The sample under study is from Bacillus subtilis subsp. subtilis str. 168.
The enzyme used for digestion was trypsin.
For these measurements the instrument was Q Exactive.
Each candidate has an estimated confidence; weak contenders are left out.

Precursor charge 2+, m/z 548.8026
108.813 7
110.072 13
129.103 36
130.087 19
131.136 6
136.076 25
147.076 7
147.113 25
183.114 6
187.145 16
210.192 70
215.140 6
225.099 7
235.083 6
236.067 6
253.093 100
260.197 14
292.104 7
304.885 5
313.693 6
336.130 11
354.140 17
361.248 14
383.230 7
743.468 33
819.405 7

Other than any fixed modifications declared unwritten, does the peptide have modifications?
No.

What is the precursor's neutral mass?
1095.591 Da [(m/z − 1.00728) × 2].

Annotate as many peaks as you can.
- y1 +K, 147.113
- y2 +L, 260.197
- y3 +T, 361.248
- y7, 743.468
- b2 +DH, 253.093
- b3 +T, 354.140
- y1-H2O, 129.103
- y1-NH3, 130.087
- b2-H2O, 235.083
- b3-H2O, 336.130
- b8-H2O, 819.405
- a2, 225.099
- internal-TL-CO, 187.145
- internal-TL, 215.140
- internal-PVSV, 383.230
- imm H, 110.072

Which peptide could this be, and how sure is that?
DHTPVSVTLK
Match probability: 0.99
Other possibilities: n/a

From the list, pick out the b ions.
b2 and b3.

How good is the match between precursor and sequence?
Calculated m/z 548.8035 implies an error of -1.6 ppm.

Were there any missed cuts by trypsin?
The peptide contains none.